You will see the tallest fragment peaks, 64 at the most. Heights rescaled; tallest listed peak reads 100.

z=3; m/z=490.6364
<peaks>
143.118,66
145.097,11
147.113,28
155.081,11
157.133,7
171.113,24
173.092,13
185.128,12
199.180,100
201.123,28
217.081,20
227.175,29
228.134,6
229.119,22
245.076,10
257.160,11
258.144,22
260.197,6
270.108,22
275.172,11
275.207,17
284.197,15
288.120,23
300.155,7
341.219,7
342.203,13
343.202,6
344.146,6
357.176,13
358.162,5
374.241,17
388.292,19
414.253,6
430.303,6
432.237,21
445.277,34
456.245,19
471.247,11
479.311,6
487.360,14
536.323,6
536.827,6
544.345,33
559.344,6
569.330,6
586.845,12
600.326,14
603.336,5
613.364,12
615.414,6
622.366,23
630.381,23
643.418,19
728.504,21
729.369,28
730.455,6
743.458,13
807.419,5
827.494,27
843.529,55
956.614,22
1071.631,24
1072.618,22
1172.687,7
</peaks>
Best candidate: LLATDIDLQVLKK
Reliability: confident
PTMs: none | Formula: C67H120N16O20 | Explained intensity: 45% | Bond coverage: 11 of 12 | Observed mass: 1468.887 Da
Peaks accounted for:
y1	147.113
a2	199.180
b2	227.175
internal ATD-18	270.108
y2	275.207
internal ATD	288.120
internal LQV	341.219
internal IDL	342.203
internal DID	344.146
internal DLQ	357.176
y3	388.292
internal DLQV	456.245
y4	487.360
y9(2+)	536.323
y9(2+) iso1	536.827
y10(2+)	586.845
y11-18(2+)	613.364
y5	615.414
y11(2+)	622.366
y6	728.504
y7	843.529
y8	956.614
y9	1071.631
y10	1172.687
Probably co-isolated: GIILDEPSVVAVQK, charge 3, m/z 489.95; its peaks: b2 171.113, y2 275.172, b3 284.197, y3 374.241, y4 445.277, y5 544.345, y8 827.494

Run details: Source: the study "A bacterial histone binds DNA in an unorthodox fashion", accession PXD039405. Conditions of this sample: organism: Bdellovibrio bacteriovorus; material: cells; extract: whole cell extract; method: Q Exactive, HCD, 120 min gradient. The digest was prepared with trypsin. Spectra were acquired by HCD fragmentation.